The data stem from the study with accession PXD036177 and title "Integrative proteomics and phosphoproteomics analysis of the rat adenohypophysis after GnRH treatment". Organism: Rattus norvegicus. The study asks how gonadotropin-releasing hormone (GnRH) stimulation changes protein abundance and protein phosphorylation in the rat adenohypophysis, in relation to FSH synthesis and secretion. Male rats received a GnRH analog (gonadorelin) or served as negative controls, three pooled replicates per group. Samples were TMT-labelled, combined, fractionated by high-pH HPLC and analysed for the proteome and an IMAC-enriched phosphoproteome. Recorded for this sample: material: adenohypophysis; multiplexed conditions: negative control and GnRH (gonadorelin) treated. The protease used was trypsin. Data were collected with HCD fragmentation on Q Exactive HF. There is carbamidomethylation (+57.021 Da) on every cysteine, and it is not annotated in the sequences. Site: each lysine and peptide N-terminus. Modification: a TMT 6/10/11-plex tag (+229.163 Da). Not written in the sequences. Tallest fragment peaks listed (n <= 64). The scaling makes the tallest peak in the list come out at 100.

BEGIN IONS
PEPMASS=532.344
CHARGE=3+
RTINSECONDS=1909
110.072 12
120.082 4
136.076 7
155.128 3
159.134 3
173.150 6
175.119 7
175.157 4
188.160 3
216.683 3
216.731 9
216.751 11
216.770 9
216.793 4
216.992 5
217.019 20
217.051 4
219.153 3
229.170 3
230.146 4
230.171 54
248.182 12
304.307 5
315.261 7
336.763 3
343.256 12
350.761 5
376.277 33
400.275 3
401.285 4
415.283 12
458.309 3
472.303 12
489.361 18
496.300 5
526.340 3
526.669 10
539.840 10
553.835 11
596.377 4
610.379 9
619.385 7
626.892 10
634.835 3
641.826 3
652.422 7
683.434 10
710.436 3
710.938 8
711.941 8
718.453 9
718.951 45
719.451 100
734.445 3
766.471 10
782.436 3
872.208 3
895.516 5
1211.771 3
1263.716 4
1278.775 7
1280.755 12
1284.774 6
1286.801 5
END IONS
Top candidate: LKENYLK
Estimated confidence: confident
Molecular formula: C66[13C]12H130N13[15N]3O18; Share of listed intensity explained: 36%; Backbone bonds with an ion: 6 of 6; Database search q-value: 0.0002; Precursor neutral mass: 1594.010 Da
Explained peaks: y1 = 376.277, y2 = 489.361, y3 = 652.422, y4 = 766.471, y5 = 895.516, y6^2+ = 626.892, b1 = 343.256, b2^2+ = 350.761, b3^2+ = 415.283, b4^2+ = 472.303, b5^2+ = 553.835, b6^2+ = 610.379, a1 = 315.261, p-18^3+ = 526.340, p-17^3+ = 526.669, Imm-Y = 136.076, whole tag = 230.171